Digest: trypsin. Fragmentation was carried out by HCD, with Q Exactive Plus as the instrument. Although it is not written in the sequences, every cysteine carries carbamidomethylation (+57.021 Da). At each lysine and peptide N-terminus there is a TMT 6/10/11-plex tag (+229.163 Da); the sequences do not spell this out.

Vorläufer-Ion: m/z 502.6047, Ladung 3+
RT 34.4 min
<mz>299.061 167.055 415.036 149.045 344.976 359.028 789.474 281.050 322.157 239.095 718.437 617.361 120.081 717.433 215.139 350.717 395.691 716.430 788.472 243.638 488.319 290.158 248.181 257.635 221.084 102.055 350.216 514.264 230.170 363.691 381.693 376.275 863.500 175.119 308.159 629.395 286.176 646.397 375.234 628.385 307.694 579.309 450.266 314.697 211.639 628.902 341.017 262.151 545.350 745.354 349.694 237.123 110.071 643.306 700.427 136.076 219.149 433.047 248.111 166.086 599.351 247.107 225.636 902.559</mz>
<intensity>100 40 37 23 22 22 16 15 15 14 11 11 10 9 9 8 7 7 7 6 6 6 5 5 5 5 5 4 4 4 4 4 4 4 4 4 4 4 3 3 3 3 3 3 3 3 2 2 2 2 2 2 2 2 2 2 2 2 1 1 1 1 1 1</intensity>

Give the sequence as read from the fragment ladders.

Precursor record: m/z 502.6047 | charge 3+ | neutral mass 1504.792 Da.

y series, reading in from the C-terminus, initial value water plus a proton (19.018):
y1 175.119: +156.101 = R
y2 262.151: +87.032 = S
y3 375.234: +113.083 = L/I
y4 488.319: +113.085 = L/I
y5 617.361: +129.042 = E
y6 716.430: +99.069 = V
y7 863.500: +147.070 = F
The last y ion falls 642.30 short of MH+, which corresponds to residues left unassigned

Start at 1.007 (a proton) and follow the b series from the N-terminus:
b2 514.264: +513.257 = tentatively H + M(+15.99), after taking off the terminal +229.16, order unknown
b3 643.306: +129.042 = E

Sequence with mass gaps: {513.257}EFVELLSR. Read L as L or I.

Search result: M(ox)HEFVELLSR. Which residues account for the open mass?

513.257 Da is (tmt)-M(ox)H, whose residues add up to 513.257.
The whole peptide comes to 1504.791 Da, against 1504.792 measured.

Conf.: 99%
Marked peaks: 102.055 = imm E; 110.071 = imm H; 120.081 = imm F; 175.119 = y1; 230.170 = whole tag; 257.635 = b2(2+); 262.151 = y2; 322.157 = b3(2+); 375.234 = y3; 395.691 = b4(2+); 450.266 = b2-CH4SO; 488.319 = y4; 514.264 = b2; 579.309 = b3-CH4SO; 599.351 = y5-H2O; 617.361 = y5; 643.306 = b3; 716.430 = y6; 863.500 = y7